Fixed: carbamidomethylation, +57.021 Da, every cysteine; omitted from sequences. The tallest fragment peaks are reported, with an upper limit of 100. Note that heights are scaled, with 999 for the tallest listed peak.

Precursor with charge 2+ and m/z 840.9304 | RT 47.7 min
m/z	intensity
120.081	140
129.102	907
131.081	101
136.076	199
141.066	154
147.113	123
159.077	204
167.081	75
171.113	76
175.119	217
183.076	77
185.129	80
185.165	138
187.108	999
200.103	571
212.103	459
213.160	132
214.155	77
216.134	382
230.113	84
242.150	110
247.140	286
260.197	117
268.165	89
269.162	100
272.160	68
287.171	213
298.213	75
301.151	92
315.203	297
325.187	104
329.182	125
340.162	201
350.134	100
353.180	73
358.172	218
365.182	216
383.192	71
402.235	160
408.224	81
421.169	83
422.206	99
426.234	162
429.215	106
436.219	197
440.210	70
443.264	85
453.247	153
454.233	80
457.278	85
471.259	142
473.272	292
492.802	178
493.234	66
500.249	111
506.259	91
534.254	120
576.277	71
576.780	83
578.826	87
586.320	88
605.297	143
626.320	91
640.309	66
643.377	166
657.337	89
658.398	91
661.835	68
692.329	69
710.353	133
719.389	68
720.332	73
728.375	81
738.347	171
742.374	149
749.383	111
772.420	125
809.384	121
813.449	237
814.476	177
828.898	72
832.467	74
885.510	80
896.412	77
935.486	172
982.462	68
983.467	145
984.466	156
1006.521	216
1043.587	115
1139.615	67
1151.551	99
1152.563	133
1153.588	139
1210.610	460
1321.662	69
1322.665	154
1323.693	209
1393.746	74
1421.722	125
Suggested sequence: GTAQLGFAYEGIASKPA (prob. 99%)
Modified residues: none | Chemical formula: C76H117N19O24 | Calculated mass: 1679.8519 Da | Share of listed intensity explained: 42% | Bond coverage: 13 of 16 | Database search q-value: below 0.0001 | Source protein: Methyltransferase type 11 domain-containing protein (FRAAL0865, Q0RSD1) | Location: 189-205 | Order taken from the database: G1-T2, G11-I12, P16-A17
Interpreted peaks:
187.108: y2
315.203: y3
402.235: y4
473.272: y5
643.377: y7
772.420: y8
935.486: y9
1006.521: y10
1153.588: y11
1210.610: y12
1323.693: y13
159.077: b2
230.113: b3
358.172: b4
471.259: b5
141.066: b2-H2O
212.103: b3-H2O
340.162: b4-H2O
453.247: b5-H2O
454.233: b5-NH3
657.337: b7-H2O
728.375: b8-H2O
131.081: a2
443.264: a5
242.150: internal GIA
269.162: internal ASK-H2O
272.160: internal IAS
287.171: internal ASK
301.151: internal TAQ
329.182: internal GIAS
350.134: internal YEG
421.169: internal AYEG
120.081: immonium F
136.076: immonium Y

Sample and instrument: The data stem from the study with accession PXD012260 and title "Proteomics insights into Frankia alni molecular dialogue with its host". The sample was prepared from Frankia alni ACN14a. The sample: strain: ACN14a. enzyme=trypsin. For these measurements the instrument was Q Exactive.